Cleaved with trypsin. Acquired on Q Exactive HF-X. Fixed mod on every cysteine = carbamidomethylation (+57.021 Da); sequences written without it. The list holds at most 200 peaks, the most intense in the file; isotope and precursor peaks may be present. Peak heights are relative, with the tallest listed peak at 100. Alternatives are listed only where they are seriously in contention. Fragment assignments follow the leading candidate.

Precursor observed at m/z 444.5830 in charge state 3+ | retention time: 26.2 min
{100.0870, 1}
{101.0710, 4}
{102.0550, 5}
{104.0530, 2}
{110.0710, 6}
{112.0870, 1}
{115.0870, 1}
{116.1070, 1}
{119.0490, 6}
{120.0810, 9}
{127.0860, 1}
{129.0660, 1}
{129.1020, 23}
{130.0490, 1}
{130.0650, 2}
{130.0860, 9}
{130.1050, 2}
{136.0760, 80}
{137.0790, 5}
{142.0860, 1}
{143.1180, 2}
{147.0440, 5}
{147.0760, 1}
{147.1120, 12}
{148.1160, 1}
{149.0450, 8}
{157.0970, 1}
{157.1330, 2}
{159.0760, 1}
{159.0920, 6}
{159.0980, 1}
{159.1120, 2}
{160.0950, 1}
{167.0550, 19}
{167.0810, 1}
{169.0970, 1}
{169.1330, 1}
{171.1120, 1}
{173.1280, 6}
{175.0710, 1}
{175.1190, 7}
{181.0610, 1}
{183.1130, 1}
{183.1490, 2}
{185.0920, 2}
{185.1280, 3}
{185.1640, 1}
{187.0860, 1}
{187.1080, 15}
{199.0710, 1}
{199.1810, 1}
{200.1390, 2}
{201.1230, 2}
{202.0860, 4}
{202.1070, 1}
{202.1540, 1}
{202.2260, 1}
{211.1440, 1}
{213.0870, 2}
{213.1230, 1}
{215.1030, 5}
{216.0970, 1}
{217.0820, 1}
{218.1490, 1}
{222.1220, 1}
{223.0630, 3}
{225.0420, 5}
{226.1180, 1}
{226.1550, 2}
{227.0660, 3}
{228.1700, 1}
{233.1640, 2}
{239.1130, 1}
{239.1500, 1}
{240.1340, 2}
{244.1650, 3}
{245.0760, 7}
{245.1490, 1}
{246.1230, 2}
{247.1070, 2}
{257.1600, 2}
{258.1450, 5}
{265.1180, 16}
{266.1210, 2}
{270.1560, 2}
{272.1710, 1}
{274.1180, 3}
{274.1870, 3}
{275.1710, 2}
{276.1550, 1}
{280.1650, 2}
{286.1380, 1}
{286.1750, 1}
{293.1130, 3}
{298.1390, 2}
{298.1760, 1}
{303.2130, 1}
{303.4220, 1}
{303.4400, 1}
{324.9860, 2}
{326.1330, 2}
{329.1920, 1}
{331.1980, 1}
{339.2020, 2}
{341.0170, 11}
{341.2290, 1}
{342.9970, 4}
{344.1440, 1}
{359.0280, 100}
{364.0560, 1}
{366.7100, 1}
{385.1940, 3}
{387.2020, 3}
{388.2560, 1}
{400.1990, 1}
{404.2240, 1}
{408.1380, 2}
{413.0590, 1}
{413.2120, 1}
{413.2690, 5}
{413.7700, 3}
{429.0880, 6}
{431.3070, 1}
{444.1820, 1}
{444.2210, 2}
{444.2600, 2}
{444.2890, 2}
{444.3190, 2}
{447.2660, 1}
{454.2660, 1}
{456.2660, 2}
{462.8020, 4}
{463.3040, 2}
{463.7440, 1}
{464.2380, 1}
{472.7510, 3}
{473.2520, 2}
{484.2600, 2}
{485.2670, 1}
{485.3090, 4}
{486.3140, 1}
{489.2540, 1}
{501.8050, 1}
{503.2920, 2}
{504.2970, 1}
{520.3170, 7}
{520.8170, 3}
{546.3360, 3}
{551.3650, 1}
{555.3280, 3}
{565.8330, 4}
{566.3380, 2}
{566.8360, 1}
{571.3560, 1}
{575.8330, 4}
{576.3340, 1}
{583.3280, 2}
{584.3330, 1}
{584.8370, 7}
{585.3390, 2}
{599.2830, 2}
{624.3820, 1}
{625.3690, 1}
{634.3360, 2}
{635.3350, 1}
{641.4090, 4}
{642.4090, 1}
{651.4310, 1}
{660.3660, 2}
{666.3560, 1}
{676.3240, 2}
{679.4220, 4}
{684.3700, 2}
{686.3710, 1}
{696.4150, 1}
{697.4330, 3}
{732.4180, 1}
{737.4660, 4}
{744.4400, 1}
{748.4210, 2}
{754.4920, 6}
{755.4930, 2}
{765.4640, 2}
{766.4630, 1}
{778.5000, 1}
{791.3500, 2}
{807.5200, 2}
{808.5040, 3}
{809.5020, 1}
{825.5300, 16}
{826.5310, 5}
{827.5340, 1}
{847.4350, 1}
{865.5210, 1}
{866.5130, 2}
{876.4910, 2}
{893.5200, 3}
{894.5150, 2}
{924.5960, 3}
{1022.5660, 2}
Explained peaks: 147.1120 (y1), 275.1710 (y2), 388.2560 (y3), 485.3090 (y4), 641.4090 (y5), 754.4920 (y6), 825.5300 (y7), 413.2690 (y7++), 924.5960 (y8), 462.8020 (y8++), 520.3170 (y9++), 584.8370 (y10++), 293.1130 (b2), 408.1380 (b3), 847.4350 (b7), 129.1020 (y1-H2O), 130.0860 (y1-NH3), 257.1600 (y2-H2O), 258.1450 (y2-NH3), 624.3820 (y5-NH3), 737.4660 (y6-NH3), 808.5040 (y7-NH3), 575.8330 (y10-H2O++), 463.7440 (b8-H2O++), 265.1180 (a2), 286.1380 (DVA internal), 326.1330 (EDV-H2O internal), 339.2020 (PLQ internal), 341.2290 (ALR internal), 344.1440 (EDV internal), 101.0710 (imm(Q)), 102.0550 (imm(E)), 112.0870 (imm(R-NH3)), 136.0760 (imm(Y)), 137.0790 (imm(Y) isotope), 148.1160 (y1 isotope), 266.1210 (a2 isotope), 413.7700 (y7++ isotope), 463.3040 (y8++ isotope), 486.3140 (y4 isotope), 520.8170 (y9++ isotope), 576.3340 (y10-H2O++ isotope), 585.3390 (y10++ isotope), 642.4090 (y5 isotope), 755.4930 (y6 isotope), 809.5020 (y7-NH3 isotope), 826.5310 (y7 isotope), 827.5340 (y7 2nd isotope)
Potential peptides: {"YEDVALRPLQK": 0.99}
Explained intensity: 38%
Bonds covered: 10 of 10
Measured neutral mass: 1330.727 Da
Stretches of unproven order: none